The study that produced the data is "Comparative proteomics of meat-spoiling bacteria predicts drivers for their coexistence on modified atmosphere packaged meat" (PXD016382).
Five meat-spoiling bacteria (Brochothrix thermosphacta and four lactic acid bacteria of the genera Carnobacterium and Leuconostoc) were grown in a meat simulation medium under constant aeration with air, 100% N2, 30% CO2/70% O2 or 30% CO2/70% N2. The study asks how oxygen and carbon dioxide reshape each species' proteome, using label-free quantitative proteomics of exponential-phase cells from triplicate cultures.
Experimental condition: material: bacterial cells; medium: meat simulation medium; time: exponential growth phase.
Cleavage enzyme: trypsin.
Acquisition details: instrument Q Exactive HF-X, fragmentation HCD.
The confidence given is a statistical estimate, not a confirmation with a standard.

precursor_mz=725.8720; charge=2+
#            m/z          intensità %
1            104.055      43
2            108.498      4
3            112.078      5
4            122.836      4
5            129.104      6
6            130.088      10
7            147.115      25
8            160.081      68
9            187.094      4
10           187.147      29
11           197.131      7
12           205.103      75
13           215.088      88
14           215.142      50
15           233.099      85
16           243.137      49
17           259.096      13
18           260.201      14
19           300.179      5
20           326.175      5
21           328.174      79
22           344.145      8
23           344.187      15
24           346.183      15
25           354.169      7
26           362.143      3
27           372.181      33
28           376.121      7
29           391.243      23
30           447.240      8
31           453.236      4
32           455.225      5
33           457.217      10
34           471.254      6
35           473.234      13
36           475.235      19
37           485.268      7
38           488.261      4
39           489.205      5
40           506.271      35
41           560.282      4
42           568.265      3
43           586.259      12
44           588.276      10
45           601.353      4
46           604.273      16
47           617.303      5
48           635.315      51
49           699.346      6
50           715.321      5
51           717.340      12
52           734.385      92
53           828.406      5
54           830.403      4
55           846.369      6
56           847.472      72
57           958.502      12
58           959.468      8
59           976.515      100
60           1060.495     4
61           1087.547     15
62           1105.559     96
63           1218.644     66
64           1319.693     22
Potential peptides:
1. MTLEEIVEDMIK, 99%
PTMs: none
Chemical formula: C62H107N13O22S2
Mass error: +13.7 ppm
Explained intensity: 86%
Bond coverage: 11 of 11
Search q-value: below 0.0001
Protein's organism: Carnobacterium divergens
Order not fixed by the main ion series: none
Identified fragments: Imm-M = 104.06, y1-H2O = 129.10, y1-NH3 = 130.09, y1 = 147.12, TL-CO internal = 187.15, TL-H2O internal = 197.13, a2 = 205.10, b2-H2O = 215.09, TL internal = 215.14, b2 = 233.10, LE internal = 243.14, EE internal = 259.10, y2 = 260.20, TLE-H2O internal = 326.18, b3-H2O = 328.17, TLE internal = 344.19, b3 = 346.18, LEE-H2O internal = 354.17, LEE internal = 372.18, EDM internal = 376.12, y3 = 391.24, b4-H2O = 457.22, EEIV internal = 471.25, LEEI internal = 485.27, y4-H2O = 488.26, EDMI internal = 489.21, y4 = 506.27, b5-H2O = 586.26, b5 = 604.27, y5-H2O = 617.30, y5 = 635.32, b6-H2O = 699.35, y6 = 734.39, y7 = 847.47, y8-H2O = 958.50, y8 = 976.52, b9 = 1060.50, y9-H2O = 1087.55, y9 = 1105.56, y10 = 1218.64, y11 = 1319.69